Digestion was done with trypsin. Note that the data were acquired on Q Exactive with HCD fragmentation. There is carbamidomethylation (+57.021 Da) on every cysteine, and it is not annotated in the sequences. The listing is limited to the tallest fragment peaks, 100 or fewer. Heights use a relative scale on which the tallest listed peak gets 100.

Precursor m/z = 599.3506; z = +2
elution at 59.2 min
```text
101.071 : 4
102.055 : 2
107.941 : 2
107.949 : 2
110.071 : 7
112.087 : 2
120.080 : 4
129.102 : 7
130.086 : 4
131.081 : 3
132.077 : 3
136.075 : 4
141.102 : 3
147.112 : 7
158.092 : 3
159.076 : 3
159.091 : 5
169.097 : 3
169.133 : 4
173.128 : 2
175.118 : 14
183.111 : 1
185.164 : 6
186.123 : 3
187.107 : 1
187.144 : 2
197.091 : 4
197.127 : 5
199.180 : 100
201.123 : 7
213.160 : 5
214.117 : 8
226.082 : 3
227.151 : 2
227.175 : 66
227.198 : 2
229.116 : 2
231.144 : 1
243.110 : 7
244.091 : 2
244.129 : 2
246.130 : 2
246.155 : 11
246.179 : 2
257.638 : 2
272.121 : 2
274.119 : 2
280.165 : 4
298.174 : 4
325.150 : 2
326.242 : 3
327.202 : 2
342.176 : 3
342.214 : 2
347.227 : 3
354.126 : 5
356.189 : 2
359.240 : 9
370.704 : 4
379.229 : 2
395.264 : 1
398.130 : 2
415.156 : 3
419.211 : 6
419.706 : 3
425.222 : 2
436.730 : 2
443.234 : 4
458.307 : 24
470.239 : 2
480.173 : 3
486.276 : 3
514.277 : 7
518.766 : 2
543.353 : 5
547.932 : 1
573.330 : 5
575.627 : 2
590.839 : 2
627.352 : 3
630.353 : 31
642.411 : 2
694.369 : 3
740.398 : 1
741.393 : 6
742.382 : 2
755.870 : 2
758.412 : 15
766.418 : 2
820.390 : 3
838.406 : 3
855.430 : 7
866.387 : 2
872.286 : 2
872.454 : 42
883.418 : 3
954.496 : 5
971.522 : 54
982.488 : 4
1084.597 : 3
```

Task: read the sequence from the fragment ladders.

The uncharged mass of the precursor at m/z 599.3506 (2+) is 1196.687 Da.

The y-ion series, read from the C-terminus, with a start of 19.018 (water plus a proton):
y1 175.118: +156.100 = R
y2 246.155: +71.037 = A
y3 359.240: +113.085 = L/I
y4 458.307: +99.067 = V
y5 573.330: +115.023 = D
y6 630.353: +57.023 = G
y7 758.412: +128.059 = Q
y8 872.454: +114.042 = N
y9 971.522: +99.068 = V
y10 1084.597: +113.075 = L/I
Remaining mass between the last y ion and MH+: 113.10 = L/I

In the b series, reading runs from the N-terminus and begins at a proton (1.007):
b2 227.175: +226.168 = a gap consistent with L/I + L/I
b3 326.242: +99.067 = V
b? 740.398: +414.156 = an open gap

The matching peptide is IIVNQGDVIAR; 1196.688 Da is its calculated mass. Caveat: nothing in these steps tells L from I.

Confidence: high, 99%
Peak identities: {"101.071": "immonium Q", "112.087": "immonium R-NH3", "158.092": "y1-NH3", "175.118": "y1", "185.164": "internal IV-CO", "186.123": "internal VN-CO", "199.180": "a2", "213.160": "internal IV", "214.117": "internal VN", "227.175": "b2", "246.155": "y2", "272.121": "internal GDV", "326.242": "b3", "327.202": "internal IVN", "342.176": "internal VNQ", "342.214": "y3-NH3", "359.240": "y3", "370.704": "y7-H2O++", "415.156": "internal NQGD", "436.730": "y8++", "458.307": "y4", "573.330": "y5", "590.839": "precursor-NH3++", "630.353": "y6", "740.398": "b7", "741.393": "y7-NH3", "758.412": "y7", "855.430": "y8-NH3", "872.454": "y8", "954.496": "y9-NH3", "971.522": "y9", "1084.597": "y10"}